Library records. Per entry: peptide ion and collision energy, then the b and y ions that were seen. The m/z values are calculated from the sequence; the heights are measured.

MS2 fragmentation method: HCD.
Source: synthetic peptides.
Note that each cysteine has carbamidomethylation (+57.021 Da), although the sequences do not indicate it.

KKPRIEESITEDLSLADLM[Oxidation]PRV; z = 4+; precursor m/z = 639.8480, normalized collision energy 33
118.086; 150 [y1]
129.102; 440 [b2^2]
186.124; 10 [y3^2]
257.197; 50 [b2]
259.641; 10 [y4^2]
274.187; 20 [y2]
316.183; 40 [y5^2]
371.240; 460 [y3]
373.697; 20 [y6^2]
409.215; 40 [y7^2]
465.758; 20 [y8^2]
476.256; 90 [b12^3]
518.276; 210 [y4]
541.322; 160 [b9^2]
542.961; 130 [b14^3]
591.846; 160 [b10^2]
604.335; 20 [b16^3]
631.360; 350 [y5]
656.367; 220 [b11^2]
713.880; 1000 [b12^2]
738.374; 20 [y13^2]
746.387; 510 [y6]
770.422; 300 [b13^2]
813.938; 460 [b14^2]
817.424; 620 [y7]
870.481; 70 [b15^2]
905.999; 30 [b16^2]
930.508; 100 [y8]
963.513; 90 [b17^2]
1017.540; 90 [y9]
1081.636; 20 [b9]

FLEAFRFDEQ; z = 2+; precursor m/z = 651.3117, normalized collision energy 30
147.076; 180 [y1]
261.160; 480 [b2]
390.202; 120 [b3]
461.239; 40 [b4]
538.214; 40 [y4]
694.315; 110 [y5]
841.384; 250 [y6]
912.421; 420 [y7]
1026.504; 70 [b8]
1041.464; 1000 [y8]
1154.548; 90 [y9]
1155.547; 150 [b9]

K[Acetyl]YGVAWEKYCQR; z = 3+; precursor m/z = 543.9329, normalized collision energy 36
175.119; 200 [y1]
303.178; 110 [y2]
334.176; 140 [b2]
377.687; 120 [y5^2]
391.198; 260 [b3]
463.208; 320 [y3]
490.266; 30 [b4]
535.248; 320 [y7^2]
570.766; 440 [y8^2]
620.301; 100 [y9^2]
626.271; 1000 [y4]
648.811; 550 [y10^2]
730.343; 230 [y11^2]
754.366; 880 [y5]
883.409; 880 [y6]
1069.488; 500 [y7]
1140.526; 350 [y8]

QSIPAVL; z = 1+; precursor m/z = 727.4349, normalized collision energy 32
132.102; 10 [y1]
216.098; 140 [b2]
231.170; 250 [y2]
302.207; 50 [y3]
329.182; 230 [b3]
399.260; 1000 [y4]
497.272; 30 [b5]
512.344; 50 [y5]
596.340; 20 [b6]

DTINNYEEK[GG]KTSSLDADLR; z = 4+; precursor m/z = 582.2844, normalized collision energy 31
175.119; 140 [y1]
217.082; 450 [b2]
237.637; 40 [y4^2]
288.203; 1000 [y2]
295.151; 40 [y5^2]
351.693; 30 [y6^2]
403.230; 300 [y3]
474.267; 430 [y4]
553.296; 90 [y10^2]
558.252; 50 [b5]
589.294; 910 [y5]
590.295; 240 [y14^3]
628.310; 60 [y15^3]
666.324; 250 [y16^3]
674.365; 190 [y11^2]
702.378; 220 [y6]
704.019; 180 [y17^3]
721.315; 50 [b6]
738.886; 230 [y12^2]
789.410; 200 [y7]
803.408; 400 [y13^2]
876.442; 200 [y8]
884.939; 270 [y14^2]
941.961; 320 [y15^2]
977.490; 140 [y9]
998.982; 220 [y16^2]
1105.585; 50 [y10]

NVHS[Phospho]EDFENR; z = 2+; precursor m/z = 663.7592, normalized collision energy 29
175.119; 60 [y1]
214.119; 30 [b2]
289.162; 170 [y2]
351.178; 220 [b3]
418.204; 30 [y3]
557.203; 1000 [y8^2]
565.273; 200 [y4]
606.738; 130 [y9^2]
680.300; 130 [y5]
762.245; 40 [b6]
809.342; 100 [y6]
976.341; 250 [y7]
1113.400; 40 [y8]

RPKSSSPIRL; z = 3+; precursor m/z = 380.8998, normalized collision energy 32
132.102; 20 [y1]
191.632; 10 [b3^2]
235.148; 110 [b4^2]
249.674; 300 [y4^2]
254.161; 310 [b2]
278.664; 30 [b5^2]
288.203; 140 [y2]
293.190; 20 [y5^2]
322.180; 10 [b6^2]
382.256; 200 [b3]
401.287; 290 [y3]
469.288; 80 [b4]
498.340; 1000 [y4]
556.320; 40 [b5]
585.372; 220 [y5]
643.352; 40 [b6]
672.404; 130 [y6]
759.436; 90 [y7]

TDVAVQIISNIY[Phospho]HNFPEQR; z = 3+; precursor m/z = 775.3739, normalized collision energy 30
175.119; 160 [y1]
217.082; 860 [b2]
303.178; 360 [y2]
316.150; 1000 [b3]
387.187; 820 [b4]
486.256; 260 [b5]
529.273; 860 [y4]
642.282; 90 [y9^2]
676.341; 250 [y5]
699.304; 80 [y10^2]
742.820; 640 [y11^2]
790.384; 310 [y6]
799.362; 870 [y12^2]
855.904; 440 [y13^2]
919.933; 230 [y14^2]
927.443; 410 [y7]
969.467; 570 [y15^2]
1004.986; 470 [y16^2]
1054.520; 180 [y17^2]
1170.473; 290 [y8]
1283.557; 70 [y9]
1397.600; 70 [y10]
1484.632; 310 [y11]
1597.716; 80 [y12]

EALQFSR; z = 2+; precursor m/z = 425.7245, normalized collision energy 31
175.119; 260 [y1]
201.087; 190 [b2]
262.151; 320 [y2]
269.143; 10 [y4^2]
325.685; 20 [y5^2]
409.219; 1000 [y3]
537.278; 830 [y4]
650.362; 400 [y5]
721.399; 80 [y6]

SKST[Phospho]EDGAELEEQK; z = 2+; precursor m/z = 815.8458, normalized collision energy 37
147.113; 310 [y1]
216.134; 1000 [b2]
275.171; 410 [y2]
303.166; 280 [b3]
404.214; 350 [y3]
533.257; 460 [y4]
613.223; 70 [b5]
646.341; 490 [y5]
775.383; 230 [y6]
846.420; 120 [y7]
856.308; 70 [b8]
903.442; 530 [y8]
985.351; 200 [b9]
1018.469; 500 [y9]
1098.435; 80 [b10]
1147.511; 290 [y10]
1227.478; 40 [b11]
1356.520; 30 [b12]